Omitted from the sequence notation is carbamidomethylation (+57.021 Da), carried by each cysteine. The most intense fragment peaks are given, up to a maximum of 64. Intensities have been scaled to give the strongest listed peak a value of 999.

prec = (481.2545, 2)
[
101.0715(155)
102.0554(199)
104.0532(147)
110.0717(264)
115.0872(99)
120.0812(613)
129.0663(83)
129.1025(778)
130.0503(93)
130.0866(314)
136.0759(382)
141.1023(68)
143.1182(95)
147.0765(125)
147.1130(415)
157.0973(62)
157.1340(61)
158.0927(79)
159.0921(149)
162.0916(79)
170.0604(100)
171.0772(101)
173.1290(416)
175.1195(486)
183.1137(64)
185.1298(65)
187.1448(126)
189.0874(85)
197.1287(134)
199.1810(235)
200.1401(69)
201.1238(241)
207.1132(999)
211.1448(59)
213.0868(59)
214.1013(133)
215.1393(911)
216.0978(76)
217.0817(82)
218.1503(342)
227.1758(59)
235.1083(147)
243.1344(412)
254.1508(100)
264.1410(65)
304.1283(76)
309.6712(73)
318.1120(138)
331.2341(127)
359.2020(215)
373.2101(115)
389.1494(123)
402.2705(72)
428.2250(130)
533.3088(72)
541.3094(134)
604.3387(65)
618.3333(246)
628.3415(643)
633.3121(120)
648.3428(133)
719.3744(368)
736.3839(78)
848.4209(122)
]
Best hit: LEADMALAK
Est. probability: 0.99
Mods: none; Formula: C41H72N10O14S; Error: -0.6 ppm; Organism: Homo sapiens; Order not shown by the fragments: none
Peak labels: 147.1130: y1; 218.1503: y2; 331.2341: y3; 402.2705: y4; 533.3088: y5; 648.3428: y6; 719.3744: y7; 848.4209: y8; 243.1344: b2; 129.1025: y1-H2O; 130.0866: y1-NH3; 200.1401: y2-H2O; 201.1238: y2-NH3; 215.1393: a2; 318.1120: int. ADM; 389.1494: int. ADMA; 102.0554: E immonium; 104.0532: M immonium

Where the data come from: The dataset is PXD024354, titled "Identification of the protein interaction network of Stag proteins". Sample origin: Homo sapiens. Sample details: strain: HCT116 RAD21-mAID-mClover OsTIR1; material: chromatin-bound protein immunoprecipitate. For digestion, trypsin was used. Instrument for these spectra: Q Exactive. Note that fragments of known charge are reported as if singly charged.